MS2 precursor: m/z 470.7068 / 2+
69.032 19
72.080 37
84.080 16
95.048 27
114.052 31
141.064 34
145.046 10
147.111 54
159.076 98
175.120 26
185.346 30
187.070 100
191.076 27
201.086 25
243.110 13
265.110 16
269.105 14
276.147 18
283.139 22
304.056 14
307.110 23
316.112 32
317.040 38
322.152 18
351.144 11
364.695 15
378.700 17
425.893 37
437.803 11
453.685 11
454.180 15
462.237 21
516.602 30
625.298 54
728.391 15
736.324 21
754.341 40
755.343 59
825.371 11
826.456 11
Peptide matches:
#1 DAEYWEK | 99%
Chemical formula: C43H57N9O15; Calculated mass: 939.3974 Da; Share of listed intensity explained: 40%; Bonds covered: 5 of 6; Order taken from the database: W5-E6
What each peak is:
84.08,imm. K-NH3
147.11,y1
159.08,a2
187.07,b2
316.11,b3
462.24,y3
625.30,y4
736.32,y5-H2O
754.34,y5
825.37,y6

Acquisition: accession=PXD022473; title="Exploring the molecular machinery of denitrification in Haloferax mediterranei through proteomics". Organism(s): Haloferax mediterranei ATCC 33500. The sample: strain: R-4 (ATCC 33500); material: membrane fraction (detergent micelles); genotype: wild type; treatment: anaerobic with 50 mM nitrate (denitrifying); time: 6 days anaerobic incubation; medium: 20% salt water with 0.5% yeast extract; extract: Triton X-100 solubilised membrane proteins; method: reversed-phase peptide LC, positive ESI QTOF, Auto MS/MS. Proteolytic enzyme: trypsin. The peptide ions were fragmented by CID.